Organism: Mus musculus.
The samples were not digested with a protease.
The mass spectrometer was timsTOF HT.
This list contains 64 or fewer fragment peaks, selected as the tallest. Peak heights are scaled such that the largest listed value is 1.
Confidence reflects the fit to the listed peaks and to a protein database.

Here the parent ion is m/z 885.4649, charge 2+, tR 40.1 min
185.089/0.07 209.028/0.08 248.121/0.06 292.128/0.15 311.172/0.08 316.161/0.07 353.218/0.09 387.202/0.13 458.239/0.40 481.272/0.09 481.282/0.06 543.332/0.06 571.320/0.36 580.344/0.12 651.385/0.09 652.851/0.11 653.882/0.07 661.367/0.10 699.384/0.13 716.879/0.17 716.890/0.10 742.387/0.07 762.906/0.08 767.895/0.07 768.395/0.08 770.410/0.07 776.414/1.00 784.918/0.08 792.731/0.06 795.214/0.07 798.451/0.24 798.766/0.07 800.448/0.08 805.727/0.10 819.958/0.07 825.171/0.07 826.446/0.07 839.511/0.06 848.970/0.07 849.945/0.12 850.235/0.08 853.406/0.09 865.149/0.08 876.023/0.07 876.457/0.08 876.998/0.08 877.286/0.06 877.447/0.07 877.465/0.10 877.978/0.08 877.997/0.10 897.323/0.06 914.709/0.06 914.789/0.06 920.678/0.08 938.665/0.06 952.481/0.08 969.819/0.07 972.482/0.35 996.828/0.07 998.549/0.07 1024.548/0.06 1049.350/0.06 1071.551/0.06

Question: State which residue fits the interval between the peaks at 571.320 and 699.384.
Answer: The gap comes to 128.064. The residue that fits is glutamine (Q), residue mass 128.059.

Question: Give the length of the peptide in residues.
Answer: Residue count: 16.

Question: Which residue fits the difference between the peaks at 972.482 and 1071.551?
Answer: The step is 99.069; valine (V) has residue mass 99.068 and matches it.

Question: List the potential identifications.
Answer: AFPAALQVPIHDVYQT (firm, 99%)

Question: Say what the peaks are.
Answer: {"248.12": "y2", "972.48": "y8", "1071.55": "y9", "776.41": "y14^2", "849.95": "y15^2", "316.16": "b3", "387.20": "b4", "458.24": "b5", "571.32": "b6", "699.38": "b7", "798.45": "b8", "767.90": "y14-NH3^2", "543.33": "a6", "876.46": "precursor-H2O^2", "292.13": "int YQ", "353.22": "int PAAL", "580.34": "int PAALQV", "768.40": "y14-NH3^2 M+1"}